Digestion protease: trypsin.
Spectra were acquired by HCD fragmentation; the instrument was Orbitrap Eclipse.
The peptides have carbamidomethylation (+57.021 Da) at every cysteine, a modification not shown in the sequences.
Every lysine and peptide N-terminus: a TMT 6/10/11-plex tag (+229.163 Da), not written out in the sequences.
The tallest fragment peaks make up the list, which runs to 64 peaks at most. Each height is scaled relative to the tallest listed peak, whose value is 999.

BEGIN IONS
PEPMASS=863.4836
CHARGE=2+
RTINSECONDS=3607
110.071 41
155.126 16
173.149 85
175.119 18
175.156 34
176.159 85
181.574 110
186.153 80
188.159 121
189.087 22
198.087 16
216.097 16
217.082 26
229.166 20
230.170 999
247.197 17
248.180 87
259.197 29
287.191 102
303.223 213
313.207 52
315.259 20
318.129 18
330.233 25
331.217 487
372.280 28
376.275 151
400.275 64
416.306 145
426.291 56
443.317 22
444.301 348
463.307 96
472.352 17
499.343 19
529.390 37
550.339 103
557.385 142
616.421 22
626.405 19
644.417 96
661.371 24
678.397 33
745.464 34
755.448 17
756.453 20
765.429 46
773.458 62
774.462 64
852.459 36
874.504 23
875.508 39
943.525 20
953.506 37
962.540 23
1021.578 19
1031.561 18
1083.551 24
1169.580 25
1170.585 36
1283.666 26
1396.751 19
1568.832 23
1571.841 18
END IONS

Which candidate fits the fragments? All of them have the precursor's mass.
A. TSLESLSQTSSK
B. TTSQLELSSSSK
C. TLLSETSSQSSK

C.

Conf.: very high
Peak labels: 189.09 [internal TS], 198.09 [internal SQ-H2O], 216.10 [internal SQ], 217.08 [internal SE], 230.17 [whole tag], 303.22 [a1], 318.13 [internal SET], 331.22 [b1], 376.28 [y1], 416.31 [a2], 426.29 [b2-H2O], 444.30 [b2], 463.31 [y2], 529.39 [a3], 550.34 [y3], 557.39 [b3], 616.42 [a4], 626.41 [b4-H2O], 644.42 [b4], 661.37 [y4-NH3], 678.40 [y4], 745.46 [a5], 755.45 [b5-H2O], 765.43 [y5], 773.46 [b5], 852.46 [y6], 874.50 [b6], 943.53 [b7-H2O], 953.51 [y7], 1169.58 [y9], 1170.59 [y9 13C]